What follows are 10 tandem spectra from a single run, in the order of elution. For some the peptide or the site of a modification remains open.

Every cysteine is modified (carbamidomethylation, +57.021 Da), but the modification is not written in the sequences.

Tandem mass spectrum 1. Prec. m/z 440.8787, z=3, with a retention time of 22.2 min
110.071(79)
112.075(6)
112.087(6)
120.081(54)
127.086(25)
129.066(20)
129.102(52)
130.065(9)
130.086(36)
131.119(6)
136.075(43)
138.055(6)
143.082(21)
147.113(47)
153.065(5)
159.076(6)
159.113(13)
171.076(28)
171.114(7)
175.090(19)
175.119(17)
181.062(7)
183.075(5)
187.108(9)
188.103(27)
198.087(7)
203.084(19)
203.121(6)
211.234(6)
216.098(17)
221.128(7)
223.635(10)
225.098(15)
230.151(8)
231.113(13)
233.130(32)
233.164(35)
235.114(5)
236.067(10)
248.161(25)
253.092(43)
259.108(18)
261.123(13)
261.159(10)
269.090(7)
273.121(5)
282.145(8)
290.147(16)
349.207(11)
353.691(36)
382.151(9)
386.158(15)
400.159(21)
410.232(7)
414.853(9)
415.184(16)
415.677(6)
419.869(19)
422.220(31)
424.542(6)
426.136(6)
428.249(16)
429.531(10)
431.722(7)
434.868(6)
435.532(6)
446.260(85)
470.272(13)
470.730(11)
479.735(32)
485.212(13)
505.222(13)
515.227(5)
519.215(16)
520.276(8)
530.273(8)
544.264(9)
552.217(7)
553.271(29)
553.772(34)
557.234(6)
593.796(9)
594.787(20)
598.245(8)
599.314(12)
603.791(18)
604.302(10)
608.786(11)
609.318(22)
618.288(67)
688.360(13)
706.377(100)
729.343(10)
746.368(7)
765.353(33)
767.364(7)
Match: NTFDHPYPTTK (very high, 99%)
Molecular formula: C60H85N15O19; Error: -0.3 ppm; Measured neutral mass: 1319.614 Da
Annotation:
* 147.113 = y1+
* 248.161 = y2+
* 349.207 = y3+
* 446.260 = y4+
* 223.635 = y4++
* 609.318 = y5+
* 706.377 = y6+
* 353.691 = y6++
* 422.220 = y7++
* 479.735 = y8++
* 553.271 = y9++
* 603.791 = y10++
* 216.098 = b2+
* 129.102 = y1-H2O+
* 130.086 = y1-NH3+
* 230.151 = y2-H2O+
* 428.249 = y4-H2O+
* 688.360 = y6-H2O+
* 470.730 = y8-H2O++
* 544.264 = y9-H2O++
* 594.787 = y10-H2O++
* 198.087 = b2-H2O+
* 188.103 = a2+
* 434.868 = prec-H2O+++
* 225.098 = int. DH-CO
* 233.130 = int. PY-CO
* 253.092 = int. DH
* 261.123 = int. PY
* 400.159 = int. FDH
* 110.071 = immonium H
* 120.081 = immonium F
* 136.075 = immonium Y
* 553.772 = y9++ isotope

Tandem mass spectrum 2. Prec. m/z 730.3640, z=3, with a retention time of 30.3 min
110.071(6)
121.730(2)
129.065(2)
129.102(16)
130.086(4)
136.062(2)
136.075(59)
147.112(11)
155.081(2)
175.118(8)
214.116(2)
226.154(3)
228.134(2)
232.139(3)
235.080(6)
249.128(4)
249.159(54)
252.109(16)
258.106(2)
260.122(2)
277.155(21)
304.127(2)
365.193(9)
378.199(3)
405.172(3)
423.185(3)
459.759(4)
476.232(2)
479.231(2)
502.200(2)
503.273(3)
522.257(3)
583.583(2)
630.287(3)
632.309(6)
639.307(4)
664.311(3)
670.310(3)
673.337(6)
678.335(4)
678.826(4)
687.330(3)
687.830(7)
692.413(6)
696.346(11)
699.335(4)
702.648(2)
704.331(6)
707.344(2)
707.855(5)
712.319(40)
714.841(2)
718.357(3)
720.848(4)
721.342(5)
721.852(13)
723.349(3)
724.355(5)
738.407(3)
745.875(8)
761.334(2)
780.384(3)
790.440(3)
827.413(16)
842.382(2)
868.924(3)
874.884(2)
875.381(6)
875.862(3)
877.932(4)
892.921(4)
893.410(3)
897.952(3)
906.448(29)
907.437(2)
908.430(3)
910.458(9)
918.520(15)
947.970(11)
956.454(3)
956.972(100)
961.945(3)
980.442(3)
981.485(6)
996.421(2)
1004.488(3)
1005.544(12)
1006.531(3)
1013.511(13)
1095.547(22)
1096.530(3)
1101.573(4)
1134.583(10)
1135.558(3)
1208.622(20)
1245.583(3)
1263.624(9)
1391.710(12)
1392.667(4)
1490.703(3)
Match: YLTGTYVQEESPEGGRFKK (very high, 99%)
Molecular formula: C98H149N25O32; Error: -4.5 ppm; Measured neutral mass: 2188.070 Da
Annotation:
* 147.112 = y1+
* 692.413 = y6+
* 918.520 = y8+
* 459.759 = y8++
* 1005.544 = y9+
* 503.273 = y9++
* 1134.583 = y10+
* 1263.624 = y11+
* 632.309 = y11++
* 1391.710 = y12+
* 696.346 = y12++
* 745.875 = y13++
* 827.413 = y14++
* 877.932 = y15++
* 906.448 = y16++
* 956.972 = y17++
* 1013.511 = y18++
* 277.155 = b2+
* 378.199 = b3+
* 699.335 = b6+
* 129.102 = y1-H2O+
* 130.086 = y1-NH3+
* 687.830 = y12-NH3++
* 868.924 = y15-H2O++
* 947.970 = y17-H2O++
* 780.384 = b7-H2O+
* 249.159 = a2+
* 724.355 = prec-H2O+++
* 228.134 = int. VQ
* 258.106 = int. QE
* 260.122 = int. TGT
* 423.185 = int. TGTY
* 136.075 = immonium Y

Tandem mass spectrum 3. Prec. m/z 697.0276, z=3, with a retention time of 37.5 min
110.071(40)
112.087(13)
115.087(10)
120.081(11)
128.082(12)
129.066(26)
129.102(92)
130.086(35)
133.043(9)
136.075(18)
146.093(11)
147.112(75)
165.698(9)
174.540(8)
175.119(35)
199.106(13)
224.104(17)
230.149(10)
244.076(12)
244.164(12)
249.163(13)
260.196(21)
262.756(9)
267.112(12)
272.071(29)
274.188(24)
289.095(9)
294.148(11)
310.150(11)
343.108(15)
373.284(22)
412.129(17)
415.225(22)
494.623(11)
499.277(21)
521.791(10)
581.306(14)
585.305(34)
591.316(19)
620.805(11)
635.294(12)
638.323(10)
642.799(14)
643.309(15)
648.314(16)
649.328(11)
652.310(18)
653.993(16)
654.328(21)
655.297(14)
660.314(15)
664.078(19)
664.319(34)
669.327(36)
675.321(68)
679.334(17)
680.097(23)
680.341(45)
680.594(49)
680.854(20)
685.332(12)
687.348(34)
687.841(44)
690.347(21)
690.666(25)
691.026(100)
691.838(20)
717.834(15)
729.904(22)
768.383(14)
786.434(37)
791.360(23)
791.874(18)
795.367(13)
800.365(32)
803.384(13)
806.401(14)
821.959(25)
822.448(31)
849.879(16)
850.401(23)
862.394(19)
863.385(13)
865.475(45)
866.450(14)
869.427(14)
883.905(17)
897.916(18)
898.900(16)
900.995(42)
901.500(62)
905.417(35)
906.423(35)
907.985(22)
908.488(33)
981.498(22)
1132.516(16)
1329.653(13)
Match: QCASAIQRQEEQTSVLLK (high, 90%)
Molecular formula: C86H149N27O31S; Error: -1.1 ppm; Measured neutral mass: 2088.061 Da
Annotation:
* 147.112 = y1+
* 260.196 = y2+
* 373.284 = y3+
* 729.904 = y12++
* 786.434 = y13++
* 821.959 = y14++
* 865.475 = y15++
* 900.995 = y16++
* 289.095 = b2+
* 129.102 = y1-H2O+
* 130.086 = y1-NH3+
* 272.071 = b2-NH3+
* 343.108 = b3-NH3+
* 800.365 = b14-H2O++
* 850.401 = b15-NH3++
* 906.423 = b16-H2O++
* 691.026 = prec-H2O+++
* 112.087 = immonium R-NH3
* 133.043 = immonium C(cam)
* 901.500 = y16++ isotope

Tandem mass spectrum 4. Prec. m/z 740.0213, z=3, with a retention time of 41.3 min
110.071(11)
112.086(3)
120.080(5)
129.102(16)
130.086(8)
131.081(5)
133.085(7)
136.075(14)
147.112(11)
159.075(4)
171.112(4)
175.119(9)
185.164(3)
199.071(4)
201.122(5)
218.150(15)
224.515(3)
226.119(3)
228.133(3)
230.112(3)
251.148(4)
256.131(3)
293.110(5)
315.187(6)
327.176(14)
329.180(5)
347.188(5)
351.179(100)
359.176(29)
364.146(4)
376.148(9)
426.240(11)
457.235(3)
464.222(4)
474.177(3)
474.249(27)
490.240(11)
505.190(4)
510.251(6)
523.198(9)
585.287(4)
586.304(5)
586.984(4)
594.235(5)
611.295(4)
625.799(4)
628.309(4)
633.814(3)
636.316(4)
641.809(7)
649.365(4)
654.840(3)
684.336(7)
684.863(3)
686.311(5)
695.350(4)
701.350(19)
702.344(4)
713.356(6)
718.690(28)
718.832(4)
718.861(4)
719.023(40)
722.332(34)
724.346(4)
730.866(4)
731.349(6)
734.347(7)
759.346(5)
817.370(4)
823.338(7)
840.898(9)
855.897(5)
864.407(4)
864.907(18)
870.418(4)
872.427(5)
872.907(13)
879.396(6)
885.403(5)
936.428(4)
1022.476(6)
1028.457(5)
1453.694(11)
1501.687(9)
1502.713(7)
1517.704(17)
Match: RRAMADPEVQQIM[+15.9949]SDPAMR (moderate, 80%); alternatively RRAMADPEVQQIMSDPAM[+15.9949]R (very low, 10%)
Positional isomers that this scan does not fully resolve.
Measured neutral mass: 2217.042 Da
Annotation (first sequence):
* 175.119 = y1+
* 474.249 = y4+
* 823.338 = y7+
* 936.428 = y8+
* 1517.704 = y13+
* 759.346 = y13++
* 701.350 = b6+
* 351.179 = b6++
* 464.222 = b8++
* 641.809 = b11++
* 872.907 = b15++
* 1022.476 = b18++
* 872.427 = y8-CH4SO+
* 864.407 = b15-NH3++
* 718.690 = prec-CH4SO+++
* 734.347 = prec-NH3+++
* 112.086 = immonium R-NH3
* 719.023 = prec-CH4SO+++ isotope

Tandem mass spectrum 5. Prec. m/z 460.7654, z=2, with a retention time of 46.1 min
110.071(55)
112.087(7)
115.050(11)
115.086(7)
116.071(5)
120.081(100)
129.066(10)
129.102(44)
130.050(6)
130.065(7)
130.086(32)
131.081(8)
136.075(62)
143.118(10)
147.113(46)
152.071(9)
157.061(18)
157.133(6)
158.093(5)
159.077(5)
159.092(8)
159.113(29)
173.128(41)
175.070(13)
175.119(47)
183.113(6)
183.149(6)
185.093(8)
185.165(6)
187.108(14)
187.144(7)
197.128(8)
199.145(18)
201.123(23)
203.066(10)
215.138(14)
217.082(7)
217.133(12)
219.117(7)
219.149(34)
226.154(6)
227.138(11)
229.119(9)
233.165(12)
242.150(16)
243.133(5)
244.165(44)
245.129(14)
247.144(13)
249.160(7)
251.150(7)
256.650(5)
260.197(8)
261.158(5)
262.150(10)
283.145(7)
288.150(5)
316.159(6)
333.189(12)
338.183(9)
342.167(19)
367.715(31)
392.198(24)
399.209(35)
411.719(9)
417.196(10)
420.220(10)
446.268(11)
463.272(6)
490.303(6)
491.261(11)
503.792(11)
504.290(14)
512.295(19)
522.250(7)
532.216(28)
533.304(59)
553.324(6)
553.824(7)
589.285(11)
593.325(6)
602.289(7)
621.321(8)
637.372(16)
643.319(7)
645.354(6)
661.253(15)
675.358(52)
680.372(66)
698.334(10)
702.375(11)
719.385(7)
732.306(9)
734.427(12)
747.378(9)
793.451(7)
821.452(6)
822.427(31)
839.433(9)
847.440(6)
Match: VSPFFVPK (very high, 99%)
Molecular formula: C47H69N9O10; Error: -0.5 ppm; Measured neutral mass: 919.516 Da
Annotation:
* 147.113 = y1+
* 244.165 = y2+
* 490.303 = y4+
* 637.372 = y5+
* 734.427 = y6+
* 367.715 = y6++
* 821.452 = y7+
* 187.108 = b2+
* 129.102 = y1-H2O+
* 130.086 = y1-NH3+
* 226.154 = y2-H2O+
* 227.138 = y2-NH3+
* 159.113 = a2+
* 392.198 = int. PFF
* 120.081 = immonium F

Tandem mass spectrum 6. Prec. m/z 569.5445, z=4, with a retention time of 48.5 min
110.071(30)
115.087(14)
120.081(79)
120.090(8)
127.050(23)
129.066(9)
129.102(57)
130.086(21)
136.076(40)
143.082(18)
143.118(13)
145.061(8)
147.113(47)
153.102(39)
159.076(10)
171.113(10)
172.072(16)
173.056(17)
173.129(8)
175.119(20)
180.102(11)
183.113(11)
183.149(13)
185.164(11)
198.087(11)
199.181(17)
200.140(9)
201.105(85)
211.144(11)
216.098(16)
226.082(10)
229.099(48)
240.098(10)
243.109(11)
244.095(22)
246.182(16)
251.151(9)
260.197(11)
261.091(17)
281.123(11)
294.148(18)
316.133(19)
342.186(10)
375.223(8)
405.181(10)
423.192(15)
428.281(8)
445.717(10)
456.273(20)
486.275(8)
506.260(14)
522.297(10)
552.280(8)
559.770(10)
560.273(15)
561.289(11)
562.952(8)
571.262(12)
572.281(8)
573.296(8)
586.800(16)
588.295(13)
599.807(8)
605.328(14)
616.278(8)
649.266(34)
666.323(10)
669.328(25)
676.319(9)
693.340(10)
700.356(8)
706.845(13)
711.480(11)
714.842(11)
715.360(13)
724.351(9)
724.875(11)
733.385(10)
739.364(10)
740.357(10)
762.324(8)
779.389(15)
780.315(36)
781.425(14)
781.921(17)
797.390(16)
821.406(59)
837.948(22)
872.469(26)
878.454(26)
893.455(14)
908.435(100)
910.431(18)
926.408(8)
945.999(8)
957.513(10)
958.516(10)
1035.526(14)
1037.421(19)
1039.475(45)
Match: GDAAASQLILYHYPELKEEK (high, 90%)
Molecular formula: C103H159N25O33; Error: -1.9 ppm; Measured neutral mass: 2274.149 Da
Annotation:
* 147.113 = y1+
* 872.469 = y7+
* 1035.526 = y8+
* 586.800 = y9++
* 724.875 = y11++
* 781.425 = y12++
* 837.948 = y13++
* 173.056 = b2+
* 244.095 = b3+
* 129.102 = y1-H2O+
* 130.086 = y1-NH3+
* 226.082 = b3-H2O+
* 693.340 = b13-H2O++
* 145.061 = a2+
* 216.098 = a3+
* 110.071 = immonium H
* 136.076 = immonium Y
* 781.921 = y12++ isotope

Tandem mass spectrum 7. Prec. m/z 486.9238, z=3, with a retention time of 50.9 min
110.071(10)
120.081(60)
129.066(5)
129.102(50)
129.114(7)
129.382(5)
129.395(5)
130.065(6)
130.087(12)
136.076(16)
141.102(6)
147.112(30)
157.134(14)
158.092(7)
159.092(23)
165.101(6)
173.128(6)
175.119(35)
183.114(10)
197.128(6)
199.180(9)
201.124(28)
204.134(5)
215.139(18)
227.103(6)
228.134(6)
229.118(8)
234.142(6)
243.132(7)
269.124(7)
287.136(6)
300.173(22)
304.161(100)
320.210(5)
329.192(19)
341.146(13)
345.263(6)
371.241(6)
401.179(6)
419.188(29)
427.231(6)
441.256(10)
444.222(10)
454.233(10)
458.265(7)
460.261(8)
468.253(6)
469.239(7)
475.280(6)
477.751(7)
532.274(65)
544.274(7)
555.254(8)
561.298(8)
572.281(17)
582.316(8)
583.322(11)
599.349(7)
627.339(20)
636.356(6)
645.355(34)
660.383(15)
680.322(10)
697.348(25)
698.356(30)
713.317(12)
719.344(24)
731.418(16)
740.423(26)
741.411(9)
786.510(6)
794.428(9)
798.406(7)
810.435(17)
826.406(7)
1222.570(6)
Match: GRNLWLFQDGPR (very high, 99%)
Molecular formula: C66H99N21O17; Error: -2.2 ppm; Measured neutral mass: 1457.750 Da
Annotation:
* 175.119 = y1+
* 329.192 = y3+
* 165.101 = y3++
* 444.222 = y4+
* 572.281 = y5+
* 719.344 = y6+
* 441.256 = b4+
* 627.339 = b5+
* 740.423 = b6+
* 158.092 = y1-NH3+
* 555.254 = y5-NH3+
* 300.173 = a3+
* 120.081 = immonium F
* 129.114 = immonium R
* 159.092 = immonium W

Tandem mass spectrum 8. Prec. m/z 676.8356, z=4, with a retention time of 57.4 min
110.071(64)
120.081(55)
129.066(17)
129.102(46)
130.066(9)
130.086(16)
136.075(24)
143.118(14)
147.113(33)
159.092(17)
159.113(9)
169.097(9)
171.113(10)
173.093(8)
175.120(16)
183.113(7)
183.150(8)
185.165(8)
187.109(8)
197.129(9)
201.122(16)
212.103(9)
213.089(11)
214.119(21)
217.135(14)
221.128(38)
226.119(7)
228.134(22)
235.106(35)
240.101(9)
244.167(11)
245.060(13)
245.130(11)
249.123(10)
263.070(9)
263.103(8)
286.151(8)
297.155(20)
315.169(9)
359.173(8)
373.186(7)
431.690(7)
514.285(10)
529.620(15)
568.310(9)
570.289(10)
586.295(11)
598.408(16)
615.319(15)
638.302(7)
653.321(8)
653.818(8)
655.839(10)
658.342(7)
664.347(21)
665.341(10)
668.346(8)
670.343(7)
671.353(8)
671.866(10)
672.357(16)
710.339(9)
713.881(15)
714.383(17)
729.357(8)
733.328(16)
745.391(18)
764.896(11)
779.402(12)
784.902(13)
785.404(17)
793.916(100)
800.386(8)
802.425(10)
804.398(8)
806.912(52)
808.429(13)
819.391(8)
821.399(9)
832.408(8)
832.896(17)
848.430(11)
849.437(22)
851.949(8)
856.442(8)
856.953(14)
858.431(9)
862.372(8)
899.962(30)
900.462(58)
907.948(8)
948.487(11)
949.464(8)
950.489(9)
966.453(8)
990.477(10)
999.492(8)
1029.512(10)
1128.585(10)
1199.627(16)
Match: IPM[+15.9949]DIM[+15.9949]EQQPFLSDNKPLDRER (high, 90%)
Molecular formula: C115H186N32O39S2; Error: +5.0 ppm; Measured neutral mass: 2703.313 Da
Annotation:
* 175.120 = y1+
* 514.285 = y8++
* 615.319 = y10++
* 671.866 = y11++
* 745.391 = y12++
* 793.916 = y13++
* 529.620 = y13+++
* 586.295 = b5+
* 733.328 = b6+
* 862.372 = b7+
* 286.151 = y2-H2O+
* 671.353 = y5-NH3+
* 784.902 = y13-H2O++
* 785.404 = y13-NH3++
* 849.437 = y14-NH3++
* 183.150 = a2+
* 373.186 = int. QPF
* 120.081 = immonium F

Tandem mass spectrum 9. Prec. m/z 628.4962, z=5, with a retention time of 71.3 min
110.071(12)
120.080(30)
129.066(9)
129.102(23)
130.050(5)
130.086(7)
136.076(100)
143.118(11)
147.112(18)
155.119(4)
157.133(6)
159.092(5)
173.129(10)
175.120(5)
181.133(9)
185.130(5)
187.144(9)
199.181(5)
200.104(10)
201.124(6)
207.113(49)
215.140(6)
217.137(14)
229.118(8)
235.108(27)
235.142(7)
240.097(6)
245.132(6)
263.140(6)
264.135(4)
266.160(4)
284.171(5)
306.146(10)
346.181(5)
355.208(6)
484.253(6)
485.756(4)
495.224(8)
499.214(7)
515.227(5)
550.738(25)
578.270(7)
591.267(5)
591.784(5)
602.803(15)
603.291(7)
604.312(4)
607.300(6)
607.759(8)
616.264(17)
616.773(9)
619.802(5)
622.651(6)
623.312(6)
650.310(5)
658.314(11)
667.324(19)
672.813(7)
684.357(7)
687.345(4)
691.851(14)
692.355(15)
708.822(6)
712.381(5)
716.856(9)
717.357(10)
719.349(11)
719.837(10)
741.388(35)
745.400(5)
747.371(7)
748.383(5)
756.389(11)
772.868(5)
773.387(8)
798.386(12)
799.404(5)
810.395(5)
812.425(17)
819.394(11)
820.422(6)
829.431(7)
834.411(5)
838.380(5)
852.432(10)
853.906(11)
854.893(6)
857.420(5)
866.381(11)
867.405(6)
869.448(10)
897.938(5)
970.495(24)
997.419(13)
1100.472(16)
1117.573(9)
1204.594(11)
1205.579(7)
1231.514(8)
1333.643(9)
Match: AYAANSHQEQMLAQYVESFTQGSIEAHK (very high, 99%)
Molecular formula: C136H204N38O46S; Error: -2.1 ppm; Measured neutral mass: 3137.445 Da
Annotation:
* 147.112 = y1+
* 284.171 = y2+
* 355.208 = y3+
* 484.253 = y4+
* 684.357 = y6+
* 741.388 = y7+
* 869.448 = y8+
* 970.495 = y9+
* 485.756 = y9++
* 1117.573 = y10+
* 1204.594 = y11+
* 602.803 = y11++
* 1333.643 = y12+
* 667.324 = y12++
* 716.856 = y13++
* 798.386 = y14++
* 897.938 = y16++
* 235.108 = b2+
* 306.146 = b3+
* 1100.472 = b10+
* 550.738 = b10++
* 1231.514 = b11+
* 616.264 = b11++
* 672.813 = b12++
* 129.102 = y1-H2O+
* 130.086 = y1-NH3+
* 266.160 = y2-H2O+
* 852.432 = y8-NH3+
* 658.314 = y12-H2O++
* 853.906 = y15-NH3++
* 607.759 = b11-NH3++
* 207.113 = a2+
* 157.133 = int. LA-CO
* 173.129 = int. SI-CO
* 185.130 = int. LA
* 200.104 = int. AQ
* 201.124 = int. SI
* 217.137 = int. ML-CO
* 229.118 = int. VE
* 235.142 = int. YV-CO
* 245.132 = int. ML
* 263.140 = int. YV
* 110.071 = immonium H
* 120.080 = immonium F
* 136.076 = immonium Y
* 717.357 = y13++ isotope

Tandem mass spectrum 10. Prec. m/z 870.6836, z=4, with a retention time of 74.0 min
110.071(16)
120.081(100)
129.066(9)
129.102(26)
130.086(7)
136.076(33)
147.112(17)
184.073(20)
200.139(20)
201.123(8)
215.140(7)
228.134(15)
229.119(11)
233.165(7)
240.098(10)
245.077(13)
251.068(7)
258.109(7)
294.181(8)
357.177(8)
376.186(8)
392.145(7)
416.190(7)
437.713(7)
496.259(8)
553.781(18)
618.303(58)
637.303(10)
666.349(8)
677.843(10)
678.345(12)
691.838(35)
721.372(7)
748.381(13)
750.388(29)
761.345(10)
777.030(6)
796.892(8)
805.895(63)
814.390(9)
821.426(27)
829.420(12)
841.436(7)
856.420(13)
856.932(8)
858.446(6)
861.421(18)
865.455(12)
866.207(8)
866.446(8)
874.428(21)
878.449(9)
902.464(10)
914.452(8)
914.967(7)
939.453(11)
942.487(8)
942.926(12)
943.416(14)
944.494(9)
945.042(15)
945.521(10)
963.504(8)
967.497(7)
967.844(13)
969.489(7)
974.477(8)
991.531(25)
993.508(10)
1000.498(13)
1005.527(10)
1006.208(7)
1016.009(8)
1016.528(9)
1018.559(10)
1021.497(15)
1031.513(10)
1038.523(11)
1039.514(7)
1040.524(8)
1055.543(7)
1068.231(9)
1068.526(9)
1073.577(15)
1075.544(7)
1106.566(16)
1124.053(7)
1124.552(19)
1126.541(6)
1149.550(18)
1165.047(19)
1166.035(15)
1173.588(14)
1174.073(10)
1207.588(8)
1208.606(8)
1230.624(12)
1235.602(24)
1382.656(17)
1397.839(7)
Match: KYQGFSIDVLDALSNYLGFNYEIYVAPDHK (high, 90%)
Molecular formula: C163H235N37O48; Error: -0.9 ppm; Measured neutral mass: 3478.705 Da
Annotation:
* 147.112 = y1+
* 496.259 = y4+
* 666.349 = y6+
* 829.420 = y7+
* 942.487 = y8+
* 914.967 = y15++
* 1165.047 = y20++
* 777.030 = y20+++
* 939.453 = b8+
* 1038.523 = b9+
* 129.102 = y1-H2O+
* 130.086 = y1-NH3+
* 1021.497 = b9-NH3+
* 110.071 = immonium H
* 120.081 = immonium F
* 136.076 = immonium Y

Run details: Species in the dataset: Homo sapiens and Mus musculus. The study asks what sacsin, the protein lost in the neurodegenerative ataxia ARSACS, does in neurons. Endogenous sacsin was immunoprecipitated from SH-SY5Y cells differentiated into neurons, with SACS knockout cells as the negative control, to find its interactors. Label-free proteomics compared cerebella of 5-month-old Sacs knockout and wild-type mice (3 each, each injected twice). Mouse cerebellum lysed in 8 M urea, in-solution trypsin digestion, label-free nLC-ESI-MS/MS on Orbitrap Exploris 480; sacsin immunoprecipitation eluates from differentiated SH-SY5Y cells analysed on Q Exactive HF. Experimental condition: strain: C57BL/6; material: cerebellum; genotype: wild type; extract: whole tissue lysate (8 M urea); method: Orbitrap Exploris 480. Protein digestion was performed with trypsin. Fragmentation used: HCD.